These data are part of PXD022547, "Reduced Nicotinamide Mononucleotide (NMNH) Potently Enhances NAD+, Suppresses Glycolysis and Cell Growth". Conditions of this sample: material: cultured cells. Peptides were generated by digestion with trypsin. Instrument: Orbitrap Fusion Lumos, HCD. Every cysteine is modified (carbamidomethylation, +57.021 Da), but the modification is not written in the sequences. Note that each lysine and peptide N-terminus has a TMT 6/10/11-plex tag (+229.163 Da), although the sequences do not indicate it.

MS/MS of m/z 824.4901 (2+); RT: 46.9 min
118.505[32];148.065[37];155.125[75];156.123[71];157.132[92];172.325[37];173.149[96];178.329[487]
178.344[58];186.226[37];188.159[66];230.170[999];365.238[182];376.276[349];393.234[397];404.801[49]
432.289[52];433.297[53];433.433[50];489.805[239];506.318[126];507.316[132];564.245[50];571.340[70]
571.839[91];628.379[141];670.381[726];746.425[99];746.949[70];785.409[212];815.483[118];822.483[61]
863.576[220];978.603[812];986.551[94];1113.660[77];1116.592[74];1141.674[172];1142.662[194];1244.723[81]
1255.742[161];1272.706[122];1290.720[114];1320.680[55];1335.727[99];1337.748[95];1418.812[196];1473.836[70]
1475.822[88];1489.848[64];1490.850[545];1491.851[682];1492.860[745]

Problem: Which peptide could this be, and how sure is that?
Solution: YIKDYMK
Match confidence: almost certain, 99%
Other contenders: none

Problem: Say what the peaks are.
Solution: 230.170 (intact tag) | 365.238 (a1) | 376.276 (y1) | 393.234 (b1) | 489.805 (b4(2+)) | 506.318 (b2) | 507.316 (y2) | 571.340 (b5(2+)) | 571.839 (y5(2+)) | 628.379 (y6(2+)) | 670.381 (y3) | 785.409 (y4) | 815.483 (prec-H2O(2+)) | 863.576 (b3) | 978.603 (b4) | 1141.674 (b5) | 1142.662 (y5) | 1255.742 (y6) | 1272.706 (b6)